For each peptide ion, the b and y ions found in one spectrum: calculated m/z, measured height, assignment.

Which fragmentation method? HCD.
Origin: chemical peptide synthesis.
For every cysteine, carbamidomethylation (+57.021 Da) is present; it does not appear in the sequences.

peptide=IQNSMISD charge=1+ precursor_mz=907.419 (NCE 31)
- 242.150[100] b2
- 334.161[7] y3
- 356.193[31] b3
- 443.225[54] b4
- 574.265[52] b5
- 687.349[10] b6

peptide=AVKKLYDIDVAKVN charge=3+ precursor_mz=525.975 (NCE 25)
- 133.061[19] y1
- 171.113[28] b2
- 232.129[11] y2
- 265.668[5] y5(2+)
- 299.208[6] b3
- 323.182[4] y6(2+)
- 352.229[4] b6(2+)
- 360.224[12] y3
- 379.724[10] y7(2+)
- 409.742[66] b7(2+)
- 427.303[3] b4
- 431.261[58] y4
- 437.237[1] y8(2+)
- 466.284[45] b8(2+)
- 518.769[3] y9(2+)
- 523.798[100] b9(2+)
- 530.330[50] y5
- 540.387[9] b5
- 573.332[19] b10(2+)
- 608.850[11] b11(2+)
- 639.359[11] y11(2+)
- 645.357[92] y6
- 672.898[22] b12(2+)
- 703.406[69] y12(2+)
- 722.432[15] b13(2+)
- 752.940[4] y13(2+)
- 758.441[17] y7
- 818.477[21] b7
- 873.468[6] y8
- 931.561[6] b8
- 1046.588[7] b9
- 1145.656[3] b10
- 1216.694[4] b11

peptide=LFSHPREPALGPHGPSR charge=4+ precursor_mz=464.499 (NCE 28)
- 175.119[4] y1
- 261.160[5] b2
- 277.146[3] y5(2+)
- 325.672[6] y6(2+)
- 354.183[7] y7(2+)
- 359.204[6] y3
- 410.725[4] y8(2+)
- 416.225[18] y4
- 457.581[26] y13(3+)
- 485.251[1] b4
- 494.770[5] y10(2+)
- 503.267[17] y14(3+)
- 518.272[3] b9(2+)
- 532.278[100] y15(3+)
- 553.284[5] y5
- 581.301[77] y16(3+)
- 582.303[7] b5
- 603.325[6] b11(2+)
- 650.337[5] y6
- 685.868[29] y13(2+)
- 707.358[7] y7
- 754.397[3] y14(2+)
- 820.442[1] y8
- 1035.537[2] b9